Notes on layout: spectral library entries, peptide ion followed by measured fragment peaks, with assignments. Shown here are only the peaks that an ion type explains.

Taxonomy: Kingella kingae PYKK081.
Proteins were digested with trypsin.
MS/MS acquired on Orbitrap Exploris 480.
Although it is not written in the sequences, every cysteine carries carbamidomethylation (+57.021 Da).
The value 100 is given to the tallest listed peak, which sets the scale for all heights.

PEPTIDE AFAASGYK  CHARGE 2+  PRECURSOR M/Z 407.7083
120.081 / 40 [imm F] | 129.102 / 47 [y1-H2O] |
130.087 / 23 [y1-NH3] | 147.113 / 100 [y1] |
191.118 / 34 [a2] | 219.113 / 13 [b2] |
310.179 / 4 [y2] | 454.231 / 11 [y4] |
525.270 / 11 [y5] | 596.306 / 39 [y6] |
743.367 / 4 [y7]
Match probability: 99%

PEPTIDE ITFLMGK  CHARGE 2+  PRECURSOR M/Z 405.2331
120.081 / 36 [imm F] | 204.136 / 55 [y2] |
335.173 / 100 [y3] | 448.255 / 45 [y4] |
696.382 / 59 [y6]
Match probability: 99%